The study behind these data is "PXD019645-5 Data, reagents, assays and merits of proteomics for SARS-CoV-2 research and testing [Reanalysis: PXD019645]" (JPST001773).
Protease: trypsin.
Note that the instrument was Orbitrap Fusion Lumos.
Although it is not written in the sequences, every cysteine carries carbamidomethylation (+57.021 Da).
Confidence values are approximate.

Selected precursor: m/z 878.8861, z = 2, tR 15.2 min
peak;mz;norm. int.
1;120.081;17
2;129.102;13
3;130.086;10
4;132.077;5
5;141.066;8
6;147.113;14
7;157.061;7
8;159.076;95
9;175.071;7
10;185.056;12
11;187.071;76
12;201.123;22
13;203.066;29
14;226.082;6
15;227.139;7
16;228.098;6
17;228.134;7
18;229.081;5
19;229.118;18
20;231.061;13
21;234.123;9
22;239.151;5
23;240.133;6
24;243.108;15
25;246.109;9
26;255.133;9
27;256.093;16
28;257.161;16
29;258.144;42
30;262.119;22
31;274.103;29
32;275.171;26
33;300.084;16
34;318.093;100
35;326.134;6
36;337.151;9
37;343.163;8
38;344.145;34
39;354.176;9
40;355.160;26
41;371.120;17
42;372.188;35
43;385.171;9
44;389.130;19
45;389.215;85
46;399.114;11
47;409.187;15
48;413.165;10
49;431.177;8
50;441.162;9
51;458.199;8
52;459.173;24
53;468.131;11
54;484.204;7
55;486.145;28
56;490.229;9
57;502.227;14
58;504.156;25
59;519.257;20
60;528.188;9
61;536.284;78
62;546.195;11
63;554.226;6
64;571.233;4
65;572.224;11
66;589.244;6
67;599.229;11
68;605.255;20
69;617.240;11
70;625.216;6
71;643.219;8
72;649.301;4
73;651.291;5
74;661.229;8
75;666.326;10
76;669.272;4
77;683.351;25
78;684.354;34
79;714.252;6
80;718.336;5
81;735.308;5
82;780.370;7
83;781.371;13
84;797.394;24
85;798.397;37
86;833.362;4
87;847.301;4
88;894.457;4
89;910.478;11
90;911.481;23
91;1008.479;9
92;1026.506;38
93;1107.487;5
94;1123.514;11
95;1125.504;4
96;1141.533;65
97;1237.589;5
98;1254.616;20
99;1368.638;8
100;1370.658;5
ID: DASDDLDDLNFFNQK (confident)
Mods: none
Precursor error: -0.6 ppm
Cleavages seen: 12 of 14
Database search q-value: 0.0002
Ions assigned: 120.081 is imm. F, 129.102 is y1-H2O, 130.086 is y1-NH3, 147.113 is y1, 159.076 is a2, 175.071 is internal-SD-CO, 185.056 is internal-SD-H2O, 187.071 is b2, 201.123 is internal-DL-CO, 203.066 is internal-SD, 228.134 is internal-LN, 229.118 is internal-DL, 231.061 is internal-DD, 234.123 is internal-NF-CO, 243.108 is internal-NQ, 246.109 is a3, 256.093 is b3-H2O, 257.161 is y2-H2O, 258.144 is y2-NH3, 262.119 is internal-NF, 274.103 is b3, 275.171 is y2, 300.084 is internal-SDD-H2O, 318.093 is internal-SDD, 343.163 is internal-DLN, 344.145 is internal-DDL, 371.120 is b4-H2O, 372.188 is y3-NH3, 389.130 is b4, 389.215 is y3, 409.187 is internal-NFF, 431.177 is internal-SDDL, 459.173 is internal-DDLD, 486.145 is b5-H2O, 490.229 is internal-DLNF, 504.156 is b5, 519.257 is y4-NH3, 536.284 is y4, 589.244 is a6, 599.229 is b6-H2O, 617.240 is b6, 666.326 is y5-NH3, 683.351 is y5, 714.252 is b7-H2O, 780.370 is y6-NH3, 797.394 is y6, 847.301 is b8, 910.478 is y7, 1008.479 is y8-NH3, 1123.514 is y9-NH3, 1368.638 is y11